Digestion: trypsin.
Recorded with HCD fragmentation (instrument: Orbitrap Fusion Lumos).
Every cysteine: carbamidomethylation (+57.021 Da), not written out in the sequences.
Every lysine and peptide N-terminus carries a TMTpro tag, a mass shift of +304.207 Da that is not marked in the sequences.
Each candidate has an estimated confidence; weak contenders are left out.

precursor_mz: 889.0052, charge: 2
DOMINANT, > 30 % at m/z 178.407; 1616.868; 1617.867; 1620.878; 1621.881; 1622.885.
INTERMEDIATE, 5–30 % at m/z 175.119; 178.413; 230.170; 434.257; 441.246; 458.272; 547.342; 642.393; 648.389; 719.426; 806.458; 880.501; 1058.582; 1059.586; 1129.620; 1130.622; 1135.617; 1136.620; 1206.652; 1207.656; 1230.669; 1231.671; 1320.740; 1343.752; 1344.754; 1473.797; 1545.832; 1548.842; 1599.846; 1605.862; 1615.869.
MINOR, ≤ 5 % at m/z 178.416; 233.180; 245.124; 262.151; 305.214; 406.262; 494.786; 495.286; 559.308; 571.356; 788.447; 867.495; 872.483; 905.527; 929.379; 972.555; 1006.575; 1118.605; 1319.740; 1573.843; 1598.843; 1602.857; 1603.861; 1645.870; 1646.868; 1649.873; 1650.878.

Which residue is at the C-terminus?
Arginine, R.

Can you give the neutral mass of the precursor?
The expression (m/z − 1.00728) × 2 evaluates to 1775.996 Da.

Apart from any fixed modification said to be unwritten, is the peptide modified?
Modifications to report: none.

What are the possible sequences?
1. ELTASVTEAIPVSR, 99%

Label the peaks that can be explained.
175.119 y1 | 262.151 y2 | 458.272 y4 | 571.356 y5 | 642.393 y6 | 872.483 y8 | 1058.582 y10 | 1129.620 y11 | 1230.669 y12 | 1343.752 y13 | 434.257 b1 | 547.342 b2 | 648.389 b3 | 719.426 b4 | 806.458 b5 | 905.527 b6 | 1006.575 b7 | 1135.617 b8 | 1206.652 b9 | 1319.740 b10 | 245.124 y2-NH3 | 441.246 y4-NH3 | 788.447 b5-H2O | 406.262 a1 | 305.214 intact tag | 1136.620 b8 iso1

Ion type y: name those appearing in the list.
y1, y2, y4, y5, y6, y8, y10, y11, y12 and y13.

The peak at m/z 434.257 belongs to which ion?
The annotation at m/z 434.257 is b1, which stands for the first residue (E), charge 1+.

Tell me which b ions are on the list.
b1, b2, b3, b4, b5, b6, b7, b8, b9 and b10.

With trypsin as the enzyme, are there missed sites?
No missed sites.